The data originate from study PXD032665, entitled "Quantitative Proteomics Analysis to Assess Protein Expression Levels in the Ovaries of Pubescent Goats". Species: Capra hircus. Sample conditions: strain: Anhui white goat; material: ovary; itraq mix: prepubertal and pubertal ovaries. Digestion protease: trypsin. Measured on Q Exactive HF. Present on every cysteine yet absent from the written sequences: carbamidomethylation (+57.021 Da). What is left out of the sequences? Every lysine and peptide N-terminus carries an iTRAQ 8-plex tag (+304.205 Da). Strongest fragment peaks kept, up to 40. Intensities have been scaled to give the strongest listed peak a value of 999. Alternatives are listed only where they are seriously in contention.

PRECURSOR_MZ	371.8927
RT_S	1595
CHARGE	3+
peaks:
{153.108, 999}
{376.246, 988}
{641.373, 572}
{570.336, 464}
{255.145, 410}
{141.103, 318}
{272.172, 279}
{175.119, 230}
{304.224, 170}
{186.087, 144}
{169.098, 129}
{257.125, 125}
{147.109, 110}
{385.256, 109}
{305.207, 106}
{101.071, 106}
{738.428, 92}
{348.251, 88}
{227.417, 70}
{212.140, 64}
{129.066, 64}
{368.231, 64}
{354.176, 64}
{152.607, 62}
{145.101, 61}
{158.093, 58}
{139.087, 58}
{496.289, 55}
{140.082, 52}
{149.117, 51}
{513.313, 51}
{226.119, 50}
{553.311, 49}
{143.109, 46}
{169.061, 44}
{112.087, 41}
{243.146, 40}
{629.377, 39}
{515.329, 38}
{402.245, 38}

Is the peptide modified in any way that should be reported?
No, there is none to report.

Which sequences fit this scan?
APAGQLPR - 99%

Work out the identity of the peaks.
101.071: imm(Q), 112.087: imm(R-17), 129.066: internal-AG, 141.103: internal-PA-28, 158.093: y1-17, 169.098: internal-PA, 175.119: y1, 186.087: internal-GQ, 226.119: internal-PAG, 255.145: y2-17, 257.125: internal-AGQ, 272.172: y2, 348.251: a1, 354.176: internal-PAGQ, 368.231: y3-17, 376.246: b1, 385.256: y3, 496.289: y4-17, 513.313: y4, 553.311: y5-17, 570.336: y5, 641.373: y6, 738.428: y7

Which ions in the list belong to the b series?
b1.

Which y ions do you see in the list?
y1, y2, y3, y4, y5, y6 and y7.

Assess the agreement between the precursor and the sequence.
A theoretical m/z of 371.8942 puts the error at -4.1 ppm.